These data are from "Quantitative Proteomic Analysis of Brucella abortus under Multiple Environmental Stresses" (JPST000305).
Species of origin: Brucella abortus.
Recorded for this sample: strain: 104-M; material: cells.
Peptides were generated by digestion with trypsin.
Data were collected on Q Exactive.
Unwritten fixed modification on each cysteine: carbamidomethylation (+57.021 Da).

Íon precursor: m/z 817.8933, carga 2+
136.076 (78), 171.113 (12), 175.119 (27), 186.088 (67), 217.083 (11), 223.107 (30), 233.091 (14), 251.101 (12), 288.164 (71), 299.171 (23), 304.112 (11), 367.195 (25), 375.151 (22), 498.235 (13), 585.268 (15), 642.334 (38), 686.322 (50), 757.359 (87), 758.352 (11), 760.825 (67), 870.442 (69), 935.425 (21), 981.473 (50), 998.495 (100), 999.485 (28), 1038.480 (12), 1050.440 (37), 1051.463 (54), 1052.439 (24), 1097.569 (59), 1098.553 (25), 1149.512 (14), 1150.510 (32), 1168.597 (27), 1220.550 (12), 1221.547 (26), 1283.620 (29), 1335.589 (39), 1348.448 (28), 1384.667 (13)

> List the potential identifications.
YSTDAVQLATSMGYK 0.99

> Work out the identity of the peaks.
m/z 367.195: y3 +GYK
m/z 498.235: y4 +M
m/z 585.268: y5 +S
m/z 686.322: y6 +T
m/z 757.359: y7 +A
m/z 870.442: y8 +L
m/z 998.495: y9 +Q
m/z 1097.569: y10 +V
m/z 1168.597: y11 +A
m/z 1283.620: y12 +D
m/z 1384.667: y13 +T
m/z 251.101: b2 +YS
m/z 981.473: y9-NH3
m/z 233.091: b2-H2O
m/z 223.107: a2
m/z 171.113: int AV
m/z 217.083: int TD
m/z 299.171: int AVQ
m/z 304.112: int STD
m/z 375.151: int STDA
m/z 136.076: imm(Y)

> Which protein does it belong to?
Chitooligosaccharide deacetylase (BruAb1_0523, Q57EM1), residues 165 to 179.

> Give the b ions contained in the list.
b2.

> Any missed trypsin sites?
Missed cleavages: none.

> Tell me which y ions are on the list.
y3, y4, y5, y6, y7, y8, y9, y10, y11, y12 and y13.